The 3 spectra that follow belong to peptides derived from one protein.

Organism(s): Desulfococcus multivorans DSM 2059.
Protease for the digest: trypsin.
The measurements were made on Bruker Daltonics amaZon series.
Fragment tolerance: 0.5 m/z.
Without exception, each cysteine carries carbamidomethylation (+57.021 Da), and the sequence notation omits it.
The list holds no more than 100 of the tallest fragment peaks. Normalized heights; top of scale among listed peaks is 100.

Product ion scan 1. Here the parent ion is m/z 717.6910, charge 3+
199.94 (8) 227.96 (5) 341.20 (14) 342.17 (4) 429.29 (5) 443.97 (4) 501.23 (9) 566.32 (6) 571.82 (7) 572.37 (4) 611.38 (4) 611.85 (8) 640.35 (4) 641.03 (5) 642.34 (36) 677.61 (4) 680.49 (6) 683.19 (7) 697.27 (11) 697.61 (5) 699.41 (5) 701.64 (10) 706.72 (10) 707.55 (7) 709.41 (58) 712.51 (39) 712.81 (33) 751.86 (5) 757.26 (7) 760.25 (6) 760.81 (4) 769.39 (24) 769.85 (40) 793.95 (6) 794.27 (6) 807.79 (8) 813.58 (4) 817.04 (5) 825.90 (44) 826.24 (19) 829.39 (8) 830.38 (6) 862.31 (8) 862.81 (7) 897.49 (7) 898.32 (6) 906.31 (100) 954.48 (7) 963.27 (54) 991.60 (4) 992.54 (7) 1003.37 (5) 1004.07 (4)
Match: NLLCLSGDHQQFGDHPNAK (99%)
Labelled peaks: y16^2+ = 906.31 | y15^2+ = 825.90 | y17^3+ = 642.34 | y14^2+ = 769.39 | b3 = 341.20 | y12^2+ = 697.27 | b6 = 701.64 | b4 = 501.23 | y5 = 566.32 | y4 = 429.29

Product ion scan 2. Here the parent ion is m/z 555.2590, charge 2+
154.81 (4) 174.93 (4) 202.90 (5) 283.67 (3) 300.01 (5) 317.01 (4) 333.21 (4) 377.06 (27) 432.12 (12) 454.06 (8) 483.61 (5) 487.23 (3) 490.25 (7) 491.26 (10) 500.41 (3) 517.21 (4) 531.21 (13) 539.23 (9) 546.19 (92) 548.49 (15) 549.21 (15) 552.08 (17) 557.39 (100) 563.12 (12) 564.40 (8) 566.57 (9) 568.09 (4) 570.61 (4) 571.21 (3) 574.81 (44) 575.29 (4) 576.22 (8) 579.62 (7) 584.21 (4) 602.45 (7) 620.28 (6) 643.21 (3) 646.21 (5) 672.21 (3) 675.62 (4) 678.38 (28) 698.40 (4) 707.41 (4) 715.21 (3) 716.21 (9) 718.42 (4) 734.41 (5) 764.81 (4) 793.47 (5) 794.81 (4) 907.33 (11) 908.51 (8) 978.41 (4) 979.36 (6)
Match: MANDMGLTEK (99%)
Labelled peaks: p-H2O^2+ = 546.19 | y6 = 678.38 | y3 = 377.06 | b4 = 432.12 | b5 = 563.12 | y8 = 907.33 | b7-NH3 = 716.21 | y4 = 490.25 | b6 = 620.28 | y7 = 793.47 | b3-NH3 = 300.01 | b2 = 202.90 | y9 = 978.41 | a2 = 174.93 | b3 = 317.01 | b7-H2O = 715.21

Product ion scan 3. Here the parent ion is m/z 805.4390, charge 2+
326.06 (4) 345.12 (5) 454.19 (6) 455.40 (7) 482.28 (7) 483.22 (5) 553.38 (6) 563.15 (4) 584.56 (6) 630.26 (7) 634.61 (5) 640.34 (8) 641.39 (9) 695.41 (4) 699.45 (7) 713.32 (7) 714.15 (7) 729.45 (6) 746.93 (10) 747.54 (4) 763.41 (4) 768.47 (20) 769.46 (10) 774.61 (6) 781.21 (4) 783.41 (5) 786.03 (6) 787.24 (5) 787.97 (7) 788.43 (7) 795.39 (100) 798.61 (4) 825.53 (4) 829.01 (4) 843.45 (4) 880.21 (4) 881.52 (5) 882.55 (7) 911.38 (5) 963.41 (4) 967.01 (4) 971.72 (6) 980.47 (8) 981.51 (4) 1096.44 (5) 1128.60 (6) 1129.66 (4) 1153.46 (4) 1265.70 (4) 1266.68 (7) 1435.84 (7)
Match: LAMQADVLGASAHGIR (99%)
Labelled peaks: y8 = 768.47 | y8 13C = 769.46 | y6 = 640.34 | b6 = 630.26 | y4 = 482.28 | b9-NH3 = 882.55 | b15 = 1435.84 | b7 = 729.45 | y5 = 553.38 | b12 = 1128.60 | y3 = 345.12 | b13 = 1265.70 | b12 13C = 1129.66 | b8-NH3 = 825.53

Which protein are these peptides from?
Methylenetetrahydrofolate reductase (dsmv_0357, S7TNZ8).

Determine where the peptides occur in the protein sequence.
LAMQADVLGASAHGIR (87-102), NLLCLSGDHQQFGDHPNAK (103-121), MANDMGLTEK (204-213).

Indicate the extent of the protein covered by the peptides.
Covered: 45 of 313 residues = 14%.